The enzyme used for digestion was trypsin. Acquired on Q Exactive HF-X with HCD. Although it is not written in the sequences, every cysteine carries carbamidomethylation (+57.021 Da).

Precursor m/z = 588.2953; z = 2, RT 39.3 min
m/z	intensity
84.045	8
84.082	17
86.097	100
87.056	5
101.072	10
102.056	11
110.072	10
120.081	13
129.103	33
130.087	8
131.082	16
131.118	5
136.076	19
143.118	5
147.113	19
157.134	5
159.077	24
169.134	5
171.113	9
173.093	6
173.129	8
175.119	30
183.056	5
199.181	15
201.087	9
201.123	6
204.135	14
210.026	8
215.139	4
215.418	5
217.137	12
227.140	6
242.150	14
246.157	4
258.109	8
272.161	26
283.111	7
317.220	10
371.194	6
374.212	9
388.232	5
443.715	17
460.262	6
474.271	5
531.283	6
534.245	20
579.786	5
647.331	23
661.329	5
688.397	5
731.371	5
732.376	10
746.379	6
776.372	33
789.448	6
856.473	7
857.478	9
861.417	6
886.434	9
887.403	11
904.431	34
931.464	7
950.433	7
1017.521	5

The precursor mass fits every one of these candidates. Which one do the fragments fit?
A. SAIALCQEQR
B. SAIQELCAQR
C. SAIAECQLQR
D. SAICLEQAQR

B
Count the b and y ions that match: 5 for A, 9 for B, 5 for C and 6 for D.

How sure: high
Peak assignments:
84.045	immonium E-H2O
86.097	immonium L/I
101.072	immonium Q
102.056	immonium E
131.082	a2
159.077	b2
175.119	y1
242.150	IQ internal
258.109	QE internal
272.161	b3
371.194	IQE internal
374.212	y3
443.715	y7-H2O²⁺
534.245	y4
579.786	prec-NH3²⁺
647.331	y5
776.372	y6
887.403	y7-NH3
904.431	y7
1017.521	y8